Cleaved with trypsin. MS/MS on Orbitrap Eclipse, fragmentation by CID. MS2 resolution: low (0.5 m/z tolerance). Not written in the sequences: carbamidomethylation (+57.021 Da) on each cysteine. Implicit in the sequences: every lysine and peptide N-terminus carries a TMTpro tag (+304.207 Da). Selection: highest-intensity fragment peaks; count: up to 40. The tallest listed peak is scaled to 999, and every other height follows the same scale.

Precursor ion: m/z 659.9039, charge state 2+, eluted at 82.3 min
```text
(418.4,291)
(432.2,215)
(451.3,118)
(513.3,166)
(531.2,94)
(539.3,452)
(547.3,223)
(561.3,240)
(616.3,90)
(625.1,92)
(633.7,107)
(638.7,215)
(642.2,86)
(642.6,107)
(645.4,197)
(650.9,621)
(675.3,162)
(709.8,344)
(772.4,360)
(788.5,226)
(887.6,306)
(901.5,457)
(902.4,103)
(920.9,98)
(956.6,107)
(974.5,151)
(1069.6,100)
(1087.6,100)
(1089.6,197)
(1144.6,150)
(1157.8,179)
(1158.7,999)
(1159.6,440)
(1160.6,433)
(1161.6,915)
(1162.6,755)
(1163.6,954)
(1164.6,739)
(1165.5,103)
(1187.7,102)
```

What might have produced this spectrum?
LEQLVSLGR
P(correct): 99%

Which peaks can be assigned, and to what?
432.2 y4+ | 531.2 y5+ | 772.4 y7+ | 901.5 y8+ | 451.3 y8++ | 418.4 b1+ | 547.3 b2+ | 675.3 b3+ | 788.5 b4+ | 887.6 b5+ | 974.5 b6+ | 1087.6 b7+ | 1144.6 b8+ | 513.3 y5-H2O+ | 956.6 b6-H2O+ | 1069.6 b7-H2O+ | 650.9 prec-H2O++ | 902.4 y8+ M+1

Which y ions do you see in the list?
y4, y5, y7 and y8.

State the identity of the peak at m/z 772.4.
Peak m/z 772.4 -> y7+: the last 7 residues (QLVSLGR), charge 1+.

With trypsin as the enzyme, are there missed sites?
Missed sites: 0.